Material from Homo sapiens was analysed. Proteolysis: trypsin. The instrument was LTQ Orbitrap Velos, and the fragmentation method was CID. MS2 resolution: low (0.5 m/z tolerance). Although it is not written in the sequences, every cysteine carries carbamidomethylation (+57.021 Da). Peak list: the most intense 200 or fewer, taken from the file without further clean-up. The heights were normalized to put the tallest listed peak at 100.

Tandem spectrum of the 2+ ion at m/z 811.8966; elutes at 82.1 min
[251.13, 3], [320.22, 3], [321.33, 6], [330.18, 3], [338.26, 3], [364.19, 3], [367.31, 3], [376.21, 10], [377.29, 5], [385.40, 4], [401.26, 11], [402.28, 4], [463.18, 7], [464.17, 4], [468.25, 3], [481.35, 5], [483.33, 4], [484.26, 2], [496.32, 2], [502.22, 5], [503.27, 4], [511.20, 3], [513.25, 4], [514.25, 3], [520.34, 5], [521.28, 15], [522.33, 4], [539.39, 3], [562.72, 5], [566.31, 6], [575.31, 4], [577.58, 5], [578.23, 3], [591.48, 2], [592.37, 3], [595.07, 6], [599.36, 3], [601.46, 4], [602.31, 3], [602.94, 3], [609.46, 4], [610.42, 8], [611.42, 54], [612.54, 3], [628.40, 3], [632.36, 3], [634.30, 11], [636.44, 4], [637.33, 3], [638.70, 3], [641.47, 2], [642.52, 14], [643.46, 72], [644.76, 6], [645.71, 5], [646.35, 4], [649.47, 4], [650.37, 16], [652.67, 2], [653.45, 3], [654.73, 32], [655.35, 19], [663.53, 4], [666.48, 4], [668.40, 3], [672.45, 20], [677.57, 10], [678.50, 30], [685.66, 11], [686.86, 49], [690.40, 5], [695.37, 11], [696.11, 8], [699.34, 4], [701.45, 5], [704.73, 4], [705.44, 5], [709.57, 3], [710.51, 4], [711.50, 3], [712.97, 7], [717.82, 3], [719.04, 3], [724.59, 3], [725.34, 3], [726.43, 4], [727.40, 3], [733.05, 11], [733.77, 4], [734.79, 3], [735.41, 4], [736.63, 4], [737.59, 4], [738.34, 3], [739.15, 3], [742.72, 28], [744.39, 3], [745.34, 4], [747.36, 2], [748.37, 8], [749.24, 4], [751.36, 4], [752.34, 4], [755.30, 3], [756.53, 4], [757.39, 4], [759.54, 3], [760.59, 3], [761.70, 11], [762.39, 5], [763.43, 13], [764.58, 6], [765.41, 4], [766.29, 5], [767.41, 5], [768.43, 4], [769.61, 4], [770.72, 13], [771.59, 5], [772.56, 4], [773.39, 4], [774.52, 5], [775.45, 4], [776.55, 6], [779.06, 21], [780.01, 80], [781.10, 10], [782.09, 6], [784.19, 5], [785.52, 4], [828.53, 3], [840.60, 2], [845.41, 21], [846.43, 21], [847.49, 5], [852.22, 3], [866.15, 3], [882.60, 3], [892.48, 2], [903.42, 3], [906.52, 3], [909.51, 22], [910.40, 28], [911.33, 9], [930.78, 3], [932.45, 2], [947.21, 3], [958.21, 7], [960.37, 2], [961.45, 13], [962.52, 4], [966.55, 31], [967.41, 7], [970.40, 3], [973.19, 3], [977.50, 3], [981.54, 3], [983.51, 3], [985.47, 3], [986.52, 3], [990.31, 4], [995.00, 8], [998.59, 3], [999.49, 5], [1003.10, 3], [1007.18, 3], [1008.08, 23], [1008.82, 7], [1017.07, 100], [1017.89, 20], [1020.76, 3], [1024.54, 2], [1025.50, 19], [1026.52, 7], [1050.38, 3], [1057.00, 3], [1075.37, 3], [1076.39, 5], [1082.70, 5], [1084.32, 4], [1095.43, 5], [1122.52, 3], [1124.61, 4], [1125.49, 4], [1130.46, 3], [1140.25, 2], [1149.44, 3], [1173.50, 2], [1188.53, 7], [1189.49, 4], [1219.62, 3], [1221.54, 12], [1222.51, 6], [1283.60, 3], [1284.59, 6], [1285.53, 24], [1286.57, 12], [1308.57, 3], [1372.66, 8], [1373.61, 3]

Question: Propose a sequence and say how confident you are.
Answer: SYSPYDM[Oxidation]LESIR[Label:13C(6)15N(4)]K[Label:13C(6)15N(2)]
Confidence: 0.99

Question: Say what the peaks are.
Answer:
- 521.28: y4
- 650.37: y5
- 763.43: y6
- 910.40: y7
- 1025.50: y8
- 1188.53: y9
- 1285.53: y10
- 643.46: y10^2+
- 1372.66: y11
- 686.86: y11^2+
- 251.13: b2
- 632.36: y5-18
- 892.48: y7-18
- 634.30: y10-18^2+
- 522.33: y4 iso1
- 764.58: y6 iso1
- 911.33: y7 iso1
- 1026.52: y8 iso1
- 1286.57: y10 iso1
- 1373.61: y11 iso1